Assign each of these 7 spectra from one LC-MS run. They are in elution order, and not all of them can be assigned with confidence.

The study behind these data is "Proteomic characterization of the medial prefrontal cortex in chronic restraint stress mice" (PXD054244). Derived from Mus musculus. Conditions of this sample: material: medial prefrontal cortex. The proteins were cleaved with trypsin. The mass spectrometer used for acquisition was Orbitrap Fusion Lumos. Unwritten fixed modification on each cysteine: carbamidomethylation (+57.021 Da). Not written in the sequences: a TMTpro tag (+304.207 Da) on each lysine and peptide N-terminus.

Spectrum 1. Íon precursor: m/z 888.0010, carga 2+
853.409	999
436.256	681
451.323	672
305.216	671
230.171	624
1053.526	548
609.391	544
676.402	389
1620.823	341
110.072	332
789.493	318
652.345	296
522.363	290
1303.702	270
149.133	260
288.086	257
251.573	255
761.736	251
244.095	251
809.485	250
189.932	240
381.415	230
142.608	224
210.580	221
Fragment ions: y1 +K 451.323; y2 +A 522.363; y3 +S 609.391; b1 +M 436.256; b5 853.409; b7 +LS 1053.526; intact tag 305.216
Top candidate: MSSQDLSISAK
Chance of being right: 0.99
Other possibilities: n/a
Mods: only the fixed ones
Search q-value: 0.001

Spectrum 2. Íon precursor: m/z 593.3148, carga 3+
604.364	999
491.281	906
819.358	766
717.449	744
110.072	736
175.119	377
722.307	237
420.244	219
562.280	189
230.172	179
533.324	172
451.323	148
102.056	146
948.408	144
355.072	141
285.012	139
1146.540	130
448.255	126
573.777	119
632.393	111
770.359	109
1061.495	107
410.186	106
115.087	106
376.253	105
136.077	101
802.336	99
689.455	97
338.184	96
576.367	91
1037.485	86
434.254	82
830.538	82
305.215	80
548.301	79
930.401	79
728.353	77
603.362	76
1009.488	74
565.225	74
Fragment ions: y1 +R 175.119; y2 +Y 338.184; y4 +SH 562.280; y5 +C 722.307; y6 +P 819.358; y6^2+ 410.186; y7 +E 948.408; y8 +L 1061.495; b1 +A 376.253; b2 +D 491.281; b3 +L 604.364; b4 +L 717.449; b5 +L 830.538; y6-17 802.336; y7-18 930.401; a3 576.367; a4 689.455; imm E 102.056; imm H 110.072; imm Y 136.077; intact tag 305.215
Top candidate: ADLLLEPCSHYR
Chance of being right: 0.99
Other possibilities: n/a
Mods: only the fixed ones
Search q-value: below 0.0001

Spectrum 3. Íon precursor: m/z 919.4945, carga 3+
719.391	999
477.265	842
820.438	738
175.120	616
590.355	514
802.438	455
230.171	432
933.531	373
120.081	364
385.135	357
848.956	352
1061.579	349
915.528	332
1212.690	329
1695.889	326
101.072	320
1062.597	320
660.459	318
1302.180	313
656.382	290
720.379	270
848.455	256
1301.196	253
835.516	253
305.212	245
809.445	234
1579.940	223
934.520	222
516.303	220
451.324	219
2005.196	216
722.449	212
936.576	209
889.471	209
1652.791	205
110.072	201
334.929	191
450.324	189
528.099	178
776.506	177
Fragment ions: y1 +R 175.120; y3 +KD 722.449; y4 +I 835.516; y5 +T 936.576; y7 +EF 1212.690; y8^2+ +V 656.382; y12 1695.889; y12^2+ 848.455; b2 +GD 477.265; b3 +L 590.355; b4 +E 719.391; b5 +T 820.438; b6 +L 933.531; b7 +Q 1061.579; b5-18 802.438; b6-18 915.528; int(PGDD) 385.135; imm Q 101.072; imm F 120.081; y12^2+ isotope 848.956
Top candidate: GDLETLQPGDDVEFTIKDR
Chance of being right: 0.99
Other possibilities: n/a
Mods: only the fixed ones
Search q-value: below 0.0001

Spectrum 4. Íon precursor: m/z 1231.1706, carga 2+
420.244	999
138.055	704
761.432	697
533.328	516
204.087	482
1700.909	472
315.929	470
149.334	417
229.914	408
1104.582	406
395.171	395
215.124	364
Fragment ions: y17 1700.909; b1 +D 420.244; b2 +L 533.328; b4 +ID 761.432; b7 +QSQ 1104.582
Top candidate: DLIDQSQSSGSGSGLPLLVQR
Chance of being right: 0.60
Other possibilities: n/a

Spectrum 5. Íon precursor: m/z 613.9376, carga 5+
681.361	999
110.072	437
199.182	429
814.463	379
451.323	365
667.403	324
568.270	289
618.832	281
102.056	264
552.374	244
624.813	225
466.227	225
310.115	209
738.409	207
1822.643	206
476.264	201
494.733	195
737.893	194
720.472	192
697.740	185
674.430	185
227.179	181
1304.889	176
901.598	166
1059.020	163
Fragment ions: y1 +K 451.323; y2 +T 552.374; y3 +D 667.403; y4 +F 814.463; y5^2+ +H 476.264; y8^2+ +IDG 618.832; b10^2+ 681.361; b11^2+ +I 737.893; int(DGH) 310.115; imm E 102.056; imm H 110.072
Top candidate: LLFGHSTEGDILELIDGHFDTK
Chance of being right: 0.90
Other possibilities: n/a
Mods: only the fixed ones
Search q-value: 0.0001

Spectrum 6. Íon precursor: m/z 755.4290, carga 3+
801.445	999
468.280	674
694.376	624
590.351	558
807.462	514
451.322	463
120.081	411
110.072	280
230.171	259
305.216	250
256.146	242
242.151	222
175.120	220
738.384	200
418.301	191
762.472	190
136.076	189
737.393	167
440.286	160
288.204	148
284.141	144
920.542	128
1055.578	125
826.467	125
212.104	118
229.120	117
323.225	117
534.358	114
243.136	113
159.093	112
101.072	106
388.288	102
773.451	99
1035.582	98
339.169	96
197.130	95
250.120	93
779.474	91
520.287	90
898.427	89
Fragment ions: y1 +K 451.322; y4 +DLM[+15.9949] 826.467; b1 +I 418.301; b3 +GD 590.351; b5 +PN 801.445; y2-64 534.358; y4-64 762.472; a5 773.451; imm Q 101.072; imm W 159.093; intact tag 305.216
Top candidate: IGDPNPWLQIDLM[+15.9949]K
Chance of being right: 0.90
Other possibilities: n/a
Mods: oxidation on M13
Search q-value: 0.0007

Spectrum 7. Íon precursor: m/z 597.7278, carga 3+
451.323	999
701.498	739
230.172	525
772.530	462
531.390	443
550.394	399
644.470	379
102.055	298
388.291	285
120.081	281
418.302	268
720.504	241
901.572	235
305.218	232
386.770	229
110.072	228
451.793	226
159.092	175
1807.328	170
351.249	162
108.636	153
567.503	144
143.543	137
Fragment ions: y1 +K 451.323; y2 +V 550.394; y4 +GL 720.504; b1 +L 418.302; b2 +L 531.390; b3 +L 644.470; b4 +G 701.498; b5 +A 772.530; b6 +E 901.572; imm E 102.055; intact tag 305.218
Top candidate: LLLGAEAVGLVK
Chance of being right: 0.99
Other possibilities: n/a
Mods: only the fixed ones
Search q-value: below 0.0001